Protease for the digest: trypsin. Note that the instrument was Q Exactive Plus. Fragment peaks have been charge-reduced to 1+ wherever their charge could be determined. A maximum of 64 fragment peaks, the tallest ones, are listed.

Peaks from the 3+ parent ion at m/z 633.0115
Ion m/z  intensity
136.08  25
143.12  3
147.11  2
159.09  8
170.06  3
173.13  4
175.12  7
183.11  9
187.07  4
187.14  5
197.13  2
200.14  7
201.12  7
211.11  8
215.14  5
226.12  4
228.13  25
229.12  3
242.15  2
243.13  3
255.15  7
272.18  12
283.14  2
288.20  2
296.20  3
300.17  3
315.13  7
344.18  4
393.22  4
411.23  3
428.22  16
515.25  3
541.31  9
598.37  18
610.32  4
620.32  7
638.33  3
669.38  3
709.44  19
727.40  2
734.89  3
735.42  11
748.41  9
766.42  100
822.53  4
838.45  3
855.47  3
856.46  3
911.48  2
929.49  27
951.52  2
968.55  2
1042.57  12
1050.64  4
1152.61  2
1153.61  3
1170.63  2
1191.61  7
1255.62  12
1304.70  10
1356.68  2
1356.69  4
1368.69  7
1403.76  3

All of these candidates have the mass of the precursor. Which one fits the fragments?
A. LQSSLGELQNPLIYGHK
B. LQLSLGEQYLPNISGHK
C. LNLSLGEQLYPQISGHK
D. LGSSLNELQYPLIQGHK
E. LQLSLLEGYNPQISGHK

Chosen: C (LNLSLGEQLYPQISGHK). The b and y ions that match come to 3 for A, 5 for B, 14 for C, 1 for D and 7 for E.

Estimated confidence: 99%
Explained peaks:
136.08,imm(Y)
147.11,y1
173.13,internal LS-CO
183.11,internal LS-H2O
187.07,internal GE
200.14,a2
201.12,internal LS
211.11,b2-NH3
226.12,internal PQ
228.13,b2
242.15,internal QL
315.13,internal GEQ
411.23,b4-NH3
428.22,y4
541.31,y5
598.37,b6
620.32,internal PQISGH
669.38,y6
727.40,b7
748.41,y7-H2O
766.42,y7
838.45,b8-NH3
855.47,b8
856.46,b8 13C
911.48,y8-H2O
929.49,y8
951.52,b9-NH3
968.55,b9
1042.57,y9
1152.61,y10-H2O
1153.61,y10-NH3
1170.63,y10
1356.69,b12